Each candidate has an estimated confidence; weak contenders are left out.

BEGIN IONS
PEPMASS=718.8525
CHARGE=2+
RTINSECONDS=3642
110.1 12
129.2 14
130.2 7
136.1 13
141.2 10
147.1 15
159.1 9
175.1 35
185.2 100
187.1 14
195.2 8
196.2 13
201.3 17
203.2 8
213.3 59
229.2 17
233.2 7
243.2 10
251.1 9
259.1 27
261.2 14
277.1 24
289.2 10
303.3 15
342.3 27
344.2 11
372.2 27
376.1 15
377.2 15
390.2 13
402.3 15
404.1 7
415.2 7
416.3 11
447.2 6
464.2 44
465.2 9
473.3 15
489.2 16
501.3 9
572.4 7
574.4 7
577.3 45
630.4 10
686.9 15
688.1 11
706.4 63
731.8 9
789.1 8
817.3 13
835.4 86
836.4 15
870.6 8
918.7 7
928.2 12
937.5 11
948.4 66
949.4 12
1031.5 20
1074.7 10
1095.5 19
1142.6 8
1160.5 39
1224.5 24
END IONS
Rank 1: IVEM[+15.9949]LEELSSDR, firm, 99%
Mods: oxidation on M4
Formula: C59H101N15O24S
Calculated mass: 1435.6865 Da
Share of listed intensity explained: 53%
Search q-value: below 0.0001
Protein's organism: Salmonella phage
Observed mass: 1435.690 Da
Fragment ions:
a2: 185.2
y7: 835.4
y8: 948.4
y6: 706.4
b2: 213.3
y5: 577.3
y4: 464.2
y1: 175.1
b3: 342.3
y10: 1224.5
y9: 1095.5
b4: 489.2
y7 iso1: 836.4
y3: 377.2
y8 iso1: 949.4
y4 iso1: 465.2
b2-H2O: 195.2
a5: 574.4
y4-NH3: 447.2

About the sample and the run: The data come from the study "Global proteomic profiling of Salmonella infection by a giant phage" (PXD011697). The specimen is from Salmonella phage SPN3US. Proteolytic enzyme: trypsin. The mass spectrometer used for acquisition was Orbitrap Fusion Lumos. Expect fragment mass errors of up to 0.5 m/z.